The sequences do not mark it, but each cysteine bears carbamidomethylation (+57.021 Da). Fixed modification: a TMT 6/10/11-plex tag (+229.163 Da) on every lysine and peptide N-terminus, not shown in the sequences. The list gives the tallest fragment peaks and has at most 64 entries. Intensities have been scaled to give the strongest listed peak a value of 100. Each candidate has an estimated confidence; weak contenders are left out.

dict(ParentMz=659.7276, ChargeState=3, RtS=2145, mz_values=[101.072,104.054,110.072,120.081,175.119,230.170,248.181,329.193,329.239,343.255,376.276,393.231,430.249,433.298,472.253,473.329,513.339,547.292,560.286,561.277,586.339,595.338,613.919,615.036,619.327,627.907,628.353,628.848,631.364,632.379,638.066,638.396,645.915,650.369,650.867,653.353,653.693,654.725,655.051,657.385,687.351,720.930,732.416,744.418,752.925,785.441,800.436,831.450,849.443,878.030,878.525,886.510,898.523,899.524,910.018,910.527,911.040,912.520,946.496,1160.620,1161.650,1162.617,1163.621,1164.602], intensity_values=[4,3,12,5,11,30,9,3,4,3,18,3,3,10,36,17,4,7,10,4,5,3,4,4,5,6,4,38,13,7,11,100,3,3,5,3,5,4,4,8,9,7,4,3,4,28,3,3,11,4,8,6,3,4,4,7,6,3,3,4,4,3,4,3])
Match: AEAADLM(+15.99)SLKPK (fairly confident)
Calculated monoisotopic mass: 1976.1585 Da
Precursor error: +1.3 ppm
Backbone bonds with an ion: 5 of 11
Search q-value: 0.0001
Observed mass: 1976.161 Da
Peak identities:
638.396  precursor-CH4SO^3
230.170  tag ion
376.276  y1
473.329  y2
687.351  b5
613.919  y7-CH4SO^2
752.925  b10^2
800.436  b6
744.418  b10-NH3^2
430.249  b2
104.054  imm. M
645.915  y7^2
Likely co-fragmented peptide: QDLAQLMNSSGSHK [z=3] - b3 586.339, y4 657.385, b5 785.441, y6 831.450, b6 898.523

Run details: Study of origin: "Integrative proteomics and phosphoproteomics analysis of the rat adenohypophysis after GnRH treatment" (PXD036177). This sample is of Rattus norvegicus origin. Cleavage enzyme: trypsin. MS2 spectra: HCD, acquired on Q Exactive HF.